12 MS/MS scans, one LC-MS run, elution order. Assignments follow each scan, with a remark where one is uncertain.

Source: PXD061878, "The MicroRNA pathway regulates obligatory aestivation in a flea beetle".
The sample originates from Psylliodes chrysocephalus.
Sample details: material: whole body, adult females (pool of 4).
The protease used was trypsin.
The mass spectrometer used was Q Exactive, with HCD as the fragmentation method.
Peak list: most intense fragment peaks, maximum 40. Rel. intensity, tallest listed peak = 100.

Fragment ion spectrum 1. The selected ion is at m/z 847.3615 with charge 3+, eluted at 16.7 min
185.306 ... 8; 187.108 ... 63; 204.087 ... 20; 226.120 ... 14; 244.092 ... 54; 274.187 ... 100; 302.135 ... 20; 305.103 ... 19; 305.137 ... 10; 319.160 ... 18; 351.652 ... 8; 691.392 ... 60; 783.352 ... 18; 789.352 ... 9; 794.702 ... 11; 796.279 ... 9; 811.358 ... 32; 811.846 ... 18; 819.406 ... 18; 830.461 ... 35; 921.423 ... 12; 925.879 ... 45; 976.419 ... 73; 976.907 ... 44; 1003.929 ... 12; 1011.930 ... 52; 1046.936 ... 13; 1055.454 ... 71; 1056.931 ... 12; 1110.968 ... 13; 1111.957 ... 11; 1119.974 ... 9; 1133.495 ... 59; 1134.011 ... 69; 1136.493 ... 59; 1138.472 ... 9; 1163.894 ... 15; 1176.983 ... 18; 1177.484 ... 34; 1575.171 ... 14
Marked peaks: 1136.493 y10+, 811.358 y14++, 925.879 y16++, 976.419 y17++, 1011.930 y18++, 1055.454 y19++, 1176.983 y21++, 187.108 b2+, 302.135 b3+, 1046.936 y19-NH3++, 1110.968 y20-NH3++, 1177.484 y21++ isotope
Best hit: SVDQSATNDGQYHPDNSGNYNQK picked at isotope +1 (prob. 85%)

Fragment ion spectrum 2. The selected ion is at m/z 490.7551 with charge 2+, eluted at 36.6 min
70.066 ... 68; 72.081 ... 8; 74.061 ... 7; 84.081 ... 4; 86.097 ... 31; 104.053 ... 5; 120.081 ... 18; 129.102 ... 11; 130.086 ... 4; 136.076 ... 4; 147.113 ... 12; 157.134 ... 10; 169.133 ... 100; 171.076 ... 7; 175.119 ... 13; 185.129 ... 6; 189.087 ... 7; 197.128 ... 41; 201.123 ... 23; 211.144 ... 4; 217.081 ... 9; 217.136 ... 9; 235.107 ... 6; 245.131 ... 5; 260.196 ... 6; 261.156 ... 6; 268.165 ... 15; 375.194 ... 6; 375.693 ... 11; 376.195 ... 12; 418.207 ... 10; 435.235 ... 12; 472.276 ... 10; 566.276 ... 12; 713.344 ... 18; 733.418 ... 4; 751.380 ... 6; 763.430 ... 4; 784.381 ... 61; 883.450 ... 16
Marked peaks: 175.119 y1+, 435.235 y3+, 566.276 y4+, 713.344 y5+, 784.381 y6+, 883.450 y7+, 197.128 b2+, 268.165 b3+, 418.207 y3-NH3+, 169.133 a2+, 70.066 immonium P, 72.081 immonium V, 104.053 immonium M, 120.081 immonium F, 136.076 immonium Y
Best hit: PVAFMPYR (prob. 90%)

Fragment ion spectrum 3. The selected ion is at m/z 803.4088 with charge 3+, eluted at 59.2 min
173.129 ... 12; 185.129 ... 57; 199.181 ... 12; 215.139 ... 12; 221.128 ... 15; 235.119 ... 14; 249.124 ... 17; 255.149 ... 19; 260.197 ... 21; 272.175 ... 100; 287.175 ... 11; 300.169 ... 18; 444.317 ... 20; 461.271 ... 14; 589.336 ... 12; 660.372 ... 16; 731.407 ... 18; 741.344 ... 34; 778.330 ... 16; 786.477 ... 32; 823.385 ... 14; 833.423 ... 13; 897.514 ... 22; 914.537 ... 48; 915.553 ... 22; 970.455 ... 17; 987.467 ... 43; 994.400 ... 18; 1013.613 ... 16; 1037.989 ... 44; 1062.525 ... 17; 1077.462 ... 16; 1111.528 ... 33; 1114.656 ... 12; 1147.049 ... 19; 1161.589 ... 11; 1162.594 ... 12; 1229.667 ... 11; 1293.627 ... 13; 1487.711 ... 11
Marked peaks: 260.197 y2+, 444.317 y4+, 786.477 y7+, 914.537 y8+, 1013.613 y9+, 1114.656 y10+, 1229.667 y11+, 300.169 b2+, 897.514 y8-NH3+, 272.175 a2+, 778.330 int PHENWN
Best hit: WIPHENWNTDTVQNDIALIK picked at isotope +1 (prob. 90%)

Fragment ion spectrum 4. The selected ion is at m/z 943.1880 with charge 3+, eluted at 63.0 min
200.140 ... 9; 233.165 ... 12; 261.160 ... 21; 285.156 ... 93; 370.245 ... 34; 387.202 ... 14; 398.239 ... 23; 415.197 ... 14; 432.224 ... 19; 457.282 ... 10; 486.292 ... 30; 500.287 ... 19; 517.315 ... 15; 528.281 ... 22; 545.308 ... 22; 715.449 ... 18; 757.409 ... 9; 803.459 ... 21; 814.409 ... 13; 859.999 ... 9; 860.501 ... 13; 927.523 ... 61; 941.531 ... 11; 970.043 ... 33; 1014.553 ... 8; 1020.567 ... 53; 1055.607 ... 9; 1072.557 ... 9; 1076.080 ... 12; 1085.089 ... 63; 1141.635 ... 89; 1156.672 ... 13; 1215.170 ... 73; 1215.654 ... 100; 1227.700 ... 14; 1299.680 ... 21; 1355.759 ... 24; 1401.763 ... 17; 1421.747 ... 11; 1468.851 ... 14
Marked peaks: 715.449 y7+, 927.523 y9+, 1156.672 y11+, 1227.700 y12+, 1355.759 y13+, 1468.851 y14+, 803.459 y15++, 859.999 y16++, 941.531 y17++, 970.043 y18++, 1020.567 y19++, 1085.089 y20++, 1141.635 y21++, 1215.170 y22++, 285.156 b3+, 398.239 b4+, 545.308 b5+, 1076.080 y20-H2O++, 528.281 b5-NH3+, 370.245 a4+, 517.315 a5+, 233.165 int LF-CO, 261.160 int LF, 432.224 int GNLF, 860.501 y16++ isotope
Best hit: IGNLFLETGYLHIQATKPDTVGVALR picked at isotope +1 (prob. 99%)

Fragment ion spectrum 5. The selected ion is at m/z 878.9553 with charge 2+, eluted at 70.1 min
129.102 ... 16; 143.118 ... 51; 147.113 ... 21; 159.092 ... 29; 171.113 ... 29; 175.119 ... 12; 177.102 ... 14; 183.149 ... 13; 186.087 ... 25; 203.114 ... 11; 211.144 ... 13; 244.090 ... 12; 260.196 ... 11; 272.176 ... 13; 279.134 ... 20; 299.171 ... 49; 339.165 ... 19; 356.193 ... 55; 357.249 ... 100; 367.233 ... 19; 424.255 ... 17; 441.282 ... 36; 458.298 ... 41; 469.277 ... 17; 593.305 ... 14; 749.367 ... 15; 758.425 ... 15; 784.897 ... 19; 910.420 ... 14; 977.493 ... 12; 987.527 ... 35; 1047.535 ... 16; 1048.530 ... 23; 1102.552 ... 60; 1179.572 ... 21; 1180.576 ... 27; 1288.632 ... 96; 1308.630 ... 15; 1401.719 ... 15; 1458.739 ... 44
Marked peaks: 147.113 y1+, 260.196 y2+, 357.249 y3+, 458.298 y4+, 758.425 y6+, 987.527 y8+, 1102.552 y9+, 1288.632 y10+, 1401.719 y11+, 1458.739 y12+, 171.113 b2+, 299.171 b3+, 356.193 b4+, 469.277 b5+, 129.102 y1-H2O+, 784.897 y13-H2O++, 339.165 b4-NH3+, 143.118 a2+, 441.282 a5+, 183.149 int PL-CO, 186.087 int QG, 211.144 int PL, 159.092 immonium W
Best hit: GIQGLWDTQNWTPLK (prob. 99%)

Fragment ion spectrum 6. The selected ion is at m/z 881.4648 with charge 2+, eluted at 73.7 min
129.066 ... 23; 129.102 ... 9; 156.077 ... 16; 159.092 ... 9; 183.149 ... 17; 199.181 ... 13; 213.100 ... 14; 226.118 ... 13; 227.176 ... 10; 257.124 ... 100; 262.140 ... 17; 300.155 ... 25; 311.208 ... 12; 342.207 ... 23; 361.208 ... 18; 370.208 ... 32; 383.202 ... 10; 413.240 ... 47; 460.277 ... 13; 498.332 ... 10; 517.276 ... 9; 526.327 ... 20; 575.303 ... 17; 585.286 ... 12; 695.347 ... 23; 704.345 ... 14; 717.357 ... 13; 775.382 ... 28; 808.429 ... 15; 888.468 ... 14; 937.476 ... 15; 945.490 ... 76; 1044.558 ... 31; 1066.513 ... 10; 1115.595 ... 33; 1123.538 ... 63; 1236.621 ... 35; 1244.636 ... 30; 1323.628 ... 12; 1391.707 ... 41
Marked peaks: 262.140 y2+, 361.208 y3+, 460.277 y4+, 575.303 y5+, 704.345 y6+, 775.382 y7+, 888.468 y8+, 945.490 y9+, 1044.558 y10+, 1115.595 y11+, 1244.636 y12+, 1391.707 y13+, 129.066 b2+, 257.124 b3+, 370.208 b4+, 517.276 b5+, 717.357 b7+, 129.102 y1-H2O+, 300.155 int EAV
Best hit: GAQIFEAVGLAEDVVDK picked at isotope +1 (prob. 90%)

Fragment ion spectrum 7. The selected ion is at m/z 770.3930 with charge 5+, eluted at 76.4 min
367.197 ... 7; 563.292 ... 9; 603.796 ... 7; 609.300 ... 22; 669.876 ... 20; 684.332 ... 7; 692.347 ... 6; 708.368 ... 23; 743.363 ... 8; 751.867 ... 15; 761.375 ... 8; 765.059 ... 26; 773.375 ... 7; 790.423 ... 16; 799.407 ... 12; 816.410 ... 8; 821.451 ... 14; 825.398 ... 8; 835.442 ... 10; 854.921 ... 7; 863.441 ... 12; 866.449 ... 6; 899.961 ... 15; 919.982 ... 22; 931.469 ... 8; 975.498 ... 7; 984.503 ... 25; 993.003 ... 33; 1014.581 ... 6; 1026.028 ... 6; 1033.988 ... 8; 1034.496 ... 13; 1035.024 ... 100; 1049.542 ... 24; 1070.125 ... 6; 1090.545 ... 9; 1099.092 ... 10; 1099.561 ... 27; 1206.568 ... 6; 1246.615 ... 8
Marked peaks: 367.197 y3+, 609.300 y5+, 708.368 y6+, 821.451 y7+, 835.442 y14++, 899.961 y15++, 993.003 y16++, 1049.542 y17++, 790.423 b7+, 751.867 b14++, 825.398 b15++, 931.469 b17++, 563.292 int PQHTV
Best hit: LNPQHTVPTIDDNGFVLWESRPIMTYLVNQYGK picked at isotope +2 (prob. 90%)

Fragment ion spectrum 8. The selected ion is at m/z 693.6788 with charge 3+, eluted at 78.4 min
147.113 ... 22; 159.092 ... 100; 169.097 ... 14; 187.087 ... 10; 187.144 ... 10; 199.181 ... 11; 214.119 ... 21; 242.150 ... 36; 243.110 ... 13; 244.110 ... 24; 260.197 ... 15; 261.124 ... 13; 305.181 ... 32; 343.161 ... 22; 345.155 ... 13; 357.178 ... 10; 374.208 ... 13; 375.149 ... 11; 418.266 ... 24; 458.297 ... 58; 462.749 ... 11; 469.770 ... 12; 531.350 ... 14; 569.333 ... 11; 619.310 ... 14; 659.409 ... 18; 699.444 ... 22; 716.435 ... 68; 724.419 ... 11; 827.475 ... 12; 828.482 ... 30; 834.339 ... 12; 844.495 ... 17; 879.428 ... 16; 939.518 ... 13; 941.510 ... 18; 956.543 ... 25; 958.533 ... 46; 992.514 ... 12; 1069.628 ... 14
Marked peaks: 147.113 y1+, 305.181 y3+, 418.266 y4+, 531.350 y5+, 659.409 y7+, 716.435 y8+, 844.495 y9+, 958.533 y10+, 375.149 b3+, 834.339 b8+, 941.510 y10-NH3+, 214.119 int VN, 242.150 int GAL, 243.110 int NQ, 244.110 int GW, 345.155 int TGW, 159.092 immonium W
Best hit: MGWSDVTGWVNQGGALLGTK picked at isotope +2 (prob. 99%)

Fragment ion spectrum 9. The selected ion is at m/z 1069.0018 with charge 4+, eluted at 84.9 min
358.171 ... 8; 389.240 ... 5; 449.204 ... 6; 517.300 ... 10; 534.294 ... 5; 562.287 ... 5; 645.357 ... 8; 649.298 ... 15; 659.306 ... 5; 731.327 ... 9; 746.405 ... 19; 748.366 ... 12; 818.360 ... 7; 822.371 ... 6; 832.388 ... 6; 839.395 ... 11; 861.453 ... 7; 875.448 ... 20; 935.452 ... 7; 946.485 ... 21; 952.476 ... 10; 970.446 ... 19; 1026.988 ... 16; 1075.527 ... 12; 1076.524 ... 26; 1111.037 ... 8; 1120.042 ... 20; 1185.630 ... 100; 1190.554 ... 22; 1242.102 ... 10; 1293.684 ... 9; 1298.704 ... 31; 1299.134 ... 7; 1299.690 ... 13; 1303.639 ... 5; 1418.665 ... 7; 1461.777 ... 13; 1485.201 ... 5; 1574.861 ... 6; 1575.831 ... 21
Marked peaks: 389.240 y3+, 517.300 y4+, 645.357 y5+, 746.405 y6+, 875.448 y7+, 946.485 y8+, 1075.527 y9+, 1190.554 y10+, 1303.639 y11+, 1418.665 y12+, 358.171 b3+, 832.388 b15++, 970.446 b17++, 1026.988 b18++, 1076.524 b19++, 1120.042 b20++, 1242.102 b22++, 1485.201 b26++, 839.395 b8-NH3+, 1111.037 b20-H2O++, 731.327 int PFLEED
Best hit: KNDPDKTGQVNFDGFFEIVSPFLEEDLDEAETQQELK picked at isotope +1 (prob. 90%)

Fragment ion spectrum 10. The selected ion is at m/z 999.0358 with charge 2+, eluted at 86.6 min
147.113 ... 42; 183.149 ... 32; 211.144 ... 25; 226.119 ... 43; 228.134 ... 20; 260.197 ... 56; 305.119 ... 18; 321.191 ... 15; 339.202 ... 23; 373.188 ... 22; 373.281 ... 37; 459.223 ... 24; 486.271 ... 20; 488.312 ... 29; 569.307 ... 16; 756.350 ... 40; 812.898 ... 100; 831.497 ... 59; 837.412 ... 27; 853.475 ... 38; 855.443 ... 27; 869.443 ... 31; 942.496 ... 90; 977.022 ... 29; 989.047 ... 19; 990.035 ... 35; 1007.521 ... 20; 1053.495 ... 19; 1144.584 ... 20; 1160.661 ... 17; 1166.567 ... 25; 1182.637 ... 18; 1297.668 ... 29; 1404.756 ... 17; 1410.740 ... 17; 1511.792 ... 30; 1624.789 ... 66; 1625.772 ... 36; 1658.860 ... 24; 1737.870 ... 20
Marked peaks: 147.113 y1+, 260.197 y2+, 373.281 y3+, 488.312 y4+, 831.497 y7+, 1160.661 y10+, 1297.668 y11+, 1410.740 y12+, 1511.792 y13+, 1658.860 y14+, 942.496 y16++, 211.144 b2+, 339.202 b3+, 486.271 b4+, 837.412 b7+, 1053.495 b9+, 1166.567 b10+, 1624.789 b14+, 1737.870 b15+, 321.191 b3-H2O+, 569.307 b5-H2O+, 183.149 a2+, 990.035 precursor-H2O++, 226.119 int PQ, 373.188 int PQF, 459.223 int PFVD
Best hit: LPQFTIDSEIPFVDILK plus a sodium ion in place of a proton (+21.982 Da), site not determined (prob. 90%)

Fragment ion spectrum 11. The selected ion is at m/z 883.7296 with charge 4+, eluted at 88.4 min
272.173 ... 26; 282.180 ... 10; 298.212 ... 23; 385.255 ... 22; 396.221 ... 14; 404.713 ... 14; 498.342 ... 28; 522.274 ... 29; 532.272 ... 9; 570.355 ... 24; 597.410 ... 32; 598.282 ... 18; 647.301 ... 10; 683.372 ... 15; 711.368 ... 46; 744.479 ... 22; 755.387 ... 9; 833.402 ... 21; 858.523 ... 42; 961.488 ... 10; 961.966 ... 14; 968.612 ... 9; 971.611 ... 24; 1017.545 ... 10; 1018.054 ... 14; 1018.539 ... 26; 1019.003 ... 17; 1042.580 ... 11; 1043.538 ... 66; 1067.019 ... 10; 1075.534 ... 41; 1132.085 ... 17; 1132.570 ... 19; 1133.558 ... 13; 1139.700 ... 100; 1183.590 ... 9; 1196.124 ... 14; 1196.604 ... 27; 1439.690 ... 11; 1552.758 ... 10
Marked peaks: 272.173 y2+, 385.255 y3+, 498.342 y4+, 597.410 y5+, 744.479 y6+, 858.523 y7+, 971.611 y8+, 1139.700 y10+, 570.355 y10++, 598.282 b6+, 711.368 b7+, 961.966 b17++, 1075.534 b19++, 1132.085 b20++, 1196.124 b21++, 1067.019 b19-NH3++, 683.372 a7+, 282.180 int PAL, 522.274 int LFNF
Best hit: LPNGSELPPLFNFTEHELNIQPALNFVLLPR picked at isotope +2 (prob. 85%)

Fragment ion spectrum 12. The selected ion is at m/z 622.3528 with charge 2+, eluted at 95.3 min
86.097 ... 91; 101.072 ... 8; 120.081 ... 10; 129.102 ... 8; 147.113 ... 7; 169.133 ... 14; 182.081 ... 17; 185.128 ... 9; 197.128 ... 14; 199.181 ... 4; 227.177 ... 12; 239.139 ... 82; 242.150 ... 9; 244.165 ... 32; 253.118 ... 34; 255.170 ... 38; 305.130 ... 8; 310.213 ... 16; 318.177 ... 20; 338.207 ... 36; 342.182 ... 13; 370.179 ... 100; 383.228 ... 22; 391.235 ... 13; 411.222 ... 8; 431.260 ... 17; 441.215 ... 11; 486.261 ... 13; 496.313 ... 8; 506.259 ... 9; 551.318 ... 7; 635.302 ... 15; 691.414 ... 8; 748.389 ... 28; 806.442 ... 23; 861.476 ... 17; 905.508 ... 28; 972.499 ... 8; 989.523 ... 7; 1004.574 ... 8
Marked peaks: 147.113 y1+, 244.165 y2+, 391.235 y3+, 506.259 y4+, 635.302 y5+, 748.389 y6+, 861.476 y7+, 989.523 y8+, 255.170 b2+, 383.228 b3+, 496.313 b4+, 129.102 y1-H2O+, 972.499 y8-NH3+, 486.261 y8-H2O++, 227.177 a2+, 86.097 immonium L/I, 101.072 immonium Q, 120.081 immonium F
Best hit: (fo)-LIQLLEDFPK (prob. 80%)